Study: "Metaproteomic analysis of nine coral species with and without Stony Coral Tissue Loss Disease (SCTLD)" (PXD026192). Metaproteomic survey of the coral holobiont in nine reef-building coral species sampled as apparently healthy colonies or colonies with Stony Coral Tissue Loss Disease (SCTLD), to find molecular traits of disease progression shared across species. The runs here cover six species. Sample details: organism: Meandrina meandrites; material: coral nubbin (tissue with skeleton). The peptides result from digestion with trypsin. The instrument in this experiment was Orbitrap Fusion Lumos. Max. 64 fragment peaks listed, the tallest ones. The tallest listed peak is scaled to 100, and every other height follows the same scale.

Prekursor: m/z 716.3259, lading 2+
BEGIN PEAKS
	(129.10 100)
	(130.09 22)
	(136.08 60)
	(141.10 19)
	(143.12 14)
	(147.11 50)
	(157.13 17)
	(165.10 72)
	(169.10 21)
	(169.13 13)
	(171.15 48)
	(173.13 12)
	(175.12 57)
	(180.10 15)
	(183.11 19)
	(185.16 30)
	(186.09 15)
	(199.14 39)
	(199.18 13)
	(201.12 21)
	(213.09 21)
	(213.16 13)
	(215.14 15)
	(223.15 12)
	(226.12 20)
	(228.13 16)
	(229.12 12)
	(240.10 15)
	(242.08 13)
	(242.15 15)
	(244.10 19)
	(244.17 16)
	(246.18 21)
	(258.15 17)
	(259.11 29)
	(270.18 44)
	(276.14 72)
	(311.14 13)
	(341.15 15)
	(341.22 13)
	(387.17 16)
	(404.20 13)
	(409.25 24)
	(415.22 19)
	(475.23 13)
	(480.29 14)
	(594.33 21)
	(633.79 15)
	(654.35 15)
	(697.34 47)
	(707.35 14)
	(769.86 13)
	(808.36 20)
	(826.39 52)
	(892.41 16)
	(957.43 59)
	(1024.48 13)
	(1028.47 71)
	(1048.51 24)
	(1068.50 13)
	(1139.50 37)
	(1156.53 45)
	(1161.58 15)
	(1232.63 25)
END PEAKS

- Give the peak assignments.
  129.10 y1-H2O, 130.09 y1-NH3, 136.08 Imm-Y, 147.11 y1, 186.09 int GGA, 246.18 y2, 259.11 b2-NH3, 276.14 b2, 387.17 b3-NH3, 404.20 b3, 409.25 y3, 475.23 b4, 480.29 y4, 594.33 y6, 633.79 y12-H2O^2+, 697.34 y7, 808.36 y8-H2O, 826.39 y8, 957.43 y9, 1028.47 y10, 1139.50 y11-NH3, 1156.53 y11

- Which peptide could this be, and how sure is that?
  - FQQAMECGGAYVK (confident)

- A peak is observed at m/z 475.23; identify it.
  Assignment for m/z 475.23: b4, i.e. the first 4 residues (FQQA), charge 1+.

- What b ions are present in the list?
  b2, b3 and b4.

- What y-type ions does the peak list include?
  y1, y2, y3, y4, y6, y7, y8, y9, y10 and y11.

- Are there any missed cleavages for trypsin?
  No missed cleavages.